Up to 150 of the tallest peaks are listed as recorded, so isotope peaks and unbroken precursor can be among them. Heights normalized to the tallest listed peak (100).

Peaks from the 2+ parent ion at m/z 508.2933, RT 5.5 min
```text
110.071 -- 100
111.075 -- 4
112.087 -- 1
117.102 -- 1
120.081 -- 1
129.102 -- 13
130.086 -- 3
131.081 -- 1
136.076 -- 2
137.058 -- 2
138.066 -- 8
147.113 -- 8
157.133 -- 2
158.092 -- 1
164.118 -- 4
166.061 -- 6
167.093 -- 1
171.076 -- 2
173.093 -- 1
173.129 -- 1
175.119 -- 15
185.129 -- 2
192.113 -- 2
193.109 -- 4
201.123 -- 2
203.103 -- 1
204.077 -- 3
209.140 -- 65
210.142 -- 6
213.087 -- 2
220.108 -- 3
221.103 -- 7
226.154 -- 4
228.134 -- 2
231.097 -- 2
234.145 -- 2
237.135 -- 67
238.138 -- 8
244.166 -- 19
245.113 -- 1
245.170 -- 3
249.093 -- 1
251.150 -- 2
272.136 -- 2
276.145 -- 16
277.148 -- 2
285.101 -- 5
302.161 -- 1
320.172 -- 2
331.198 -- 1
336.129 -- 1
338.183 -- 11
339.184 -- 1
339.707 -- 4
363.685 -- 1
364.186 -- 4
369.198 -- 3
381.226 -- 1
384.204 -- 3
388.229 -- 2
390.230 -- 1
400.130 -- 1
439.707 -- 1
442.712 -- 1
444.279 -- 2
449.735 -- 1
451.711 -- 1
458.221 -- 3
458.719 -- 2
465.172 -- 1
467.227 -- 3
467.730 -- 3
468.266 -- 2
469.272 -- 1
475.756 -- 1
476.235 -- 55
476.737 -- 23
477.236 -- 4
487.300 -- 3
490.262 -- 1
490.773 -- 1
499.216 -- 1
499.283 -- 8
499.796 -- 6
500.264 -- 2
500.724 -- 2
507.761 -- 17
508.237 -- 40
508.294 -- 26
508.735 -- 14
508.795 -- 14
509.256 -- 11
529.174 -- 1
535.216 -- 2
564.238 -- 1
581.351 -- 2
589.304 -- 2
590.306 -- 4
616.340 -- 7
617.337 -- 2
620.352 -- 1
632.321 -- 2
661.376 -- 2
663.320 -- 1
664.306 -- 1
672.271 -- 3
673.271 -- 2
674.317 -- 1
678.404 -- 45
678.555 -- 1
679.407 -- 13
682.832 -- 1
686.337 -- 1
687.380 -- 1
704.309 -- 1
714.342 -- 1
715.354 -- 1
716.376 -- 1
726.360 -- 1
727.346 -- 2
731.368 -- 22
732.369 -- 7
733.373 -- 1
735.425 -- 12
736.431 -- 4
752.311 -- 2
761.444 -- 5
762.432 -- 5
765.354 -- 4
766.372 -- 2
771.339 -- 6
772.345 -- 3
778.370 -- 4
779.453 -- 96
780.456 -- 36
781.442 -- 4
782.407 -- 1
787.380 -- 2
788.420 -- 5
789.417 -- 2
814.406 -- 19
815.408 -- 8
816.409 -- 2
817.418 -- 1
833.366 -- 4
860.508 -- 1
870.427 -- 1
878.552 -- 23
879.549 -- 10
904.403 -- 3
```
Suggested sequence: HVTPLVGHR [99%]
Mods: none | Mass error: -0.2 ppm | Intensity explained: 50% | Bonds covered: 6 of 8 | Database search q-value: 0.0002
Fragment annotation: imm H = 110.071, y(7) = 779.453, b(2) = 237.135, a(2) = 209.140, y(6) = 678.404, y(7) 13C = 780.456, prec^2 = 508.294, y(1) = 175.119, prec^2 13C = 508.795, y(6) 13C = 679.407, b(3) = 338.183, prec-H2O^2 = 499.283, b(2) 13C = 238.138, a(2) 13C = 210.142, y(7)-H2O = 761.444, y(7)-NH3 = 762.432, imm H 13C = 111.075, y(6)^2 = 339.707, y(3) = 369.198, y(4) = 468.266, y(6)-NH3 = 661.376, internal VT = 201.123, b(3)-H2O = 320.172, y(5) = 581.351, y(1)-NH3 = 158.092, y(7)^2 = 390.230, internal VT-CO = 173.129, b(3) 13C = 339.184, imm R-NH3 = 112.087, y(7)-H2O^2 = 381.226, y(4) 13C = 469.272, y(8)-H2O = 860.508
Likely interfering peptide: HM(+15.99)DEVVNR [z=2] - b(2) = 285.101, y(3) = 388.229, b(3) = 400.130, y(4) = 487.300, b(4) = 529.174, y(5) = 616.340, y(6) = 731.368

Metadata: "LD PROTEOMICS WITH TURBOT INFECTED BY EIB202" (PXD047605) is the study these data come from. The sample material stems from Scophthalmus maximus. Sample conditions: material: liver lipid droplets; time: 48 hours post-injection; treatment: PBS injection (control). The sample was digested using trypsin. Setup: Q Exactive HF, HCD.